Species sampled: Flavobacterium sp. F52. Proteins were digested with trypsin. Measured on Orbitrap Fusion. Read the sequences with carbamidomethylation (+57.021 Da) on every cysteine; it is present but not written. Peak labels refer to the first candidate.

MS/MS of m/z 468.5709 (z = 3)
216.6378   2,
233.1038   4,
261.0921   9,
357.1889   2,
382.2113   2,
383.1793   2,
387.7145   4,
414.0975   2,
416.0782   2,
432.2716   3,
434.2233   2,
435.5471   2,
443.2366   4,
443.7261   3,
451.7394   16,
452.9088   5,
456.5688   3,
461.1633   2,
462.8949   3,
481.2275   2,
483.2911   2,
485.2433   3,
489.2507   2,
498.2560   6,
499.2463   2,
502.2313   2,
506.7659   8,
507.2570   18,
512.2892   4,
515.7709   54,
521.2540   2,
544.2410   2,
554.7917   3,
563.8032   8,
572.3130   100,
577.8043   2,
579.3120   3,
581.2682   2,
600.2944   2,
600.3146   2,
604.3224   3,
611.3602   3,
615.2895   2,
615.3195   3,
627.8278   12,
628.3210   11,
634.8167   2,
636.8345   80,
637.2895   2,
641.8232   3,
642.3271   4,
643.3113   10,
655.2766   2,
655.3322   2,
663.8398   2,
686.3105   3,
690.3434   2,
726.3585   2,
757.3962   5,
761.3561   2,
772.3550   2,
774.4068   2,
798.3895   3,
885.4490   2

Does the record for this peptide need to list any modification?
No, nothing to report.

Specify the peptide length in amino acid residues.
Number of residues: 11.

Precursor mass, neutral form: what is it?
Computed: 1402.691 Da. Method: (m/z − 1.00728) × 3.

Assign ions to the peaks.
432.2716 is y3 +TRR | 216.6378 is y3^2+ | 774.4068 is y6 +IND | 387.7145 is y6^2+ | 451.7394 is y7^2+ +Q | 515.7709 is y8^2+ +Q | 572.3130 is y9^2+ +I | 636.8345 is y10^2+ +E | 261.0921 is b2 +ME | 502.2313 is b4 +IQ | 615.2895 is b10^2+ | 757.3962 is y6-NH3 | 885.4490 is y7-NH3 | 443.2366 is y7-NH3^2+ | 506.7659 is y8-H2O^2+ | 507.2570 is y8-NH3^2+ | 563.8032 is y9-NH3^2+ | 627.8278 is y10-H2O^2+ | 628.3210 is y10-NH3^2+ | 726.3585 is b6-NH3 | 462.8949 is precursor-NH3^3+ | 483.2911 is internal IQQI | 499.2463 is internal EIQQ

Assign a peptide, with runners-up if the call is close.
MEIQQINDTRR
Reliability: 0.99

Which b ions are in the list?
b2, b4 and b10.

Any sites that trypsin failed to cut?
Yes, 1: after R10.

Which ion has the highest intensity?
The peak at m/z 572.3130 belongs to y9^2+, i.e. the last 9 residues (IQQINDTRR), charge 2+.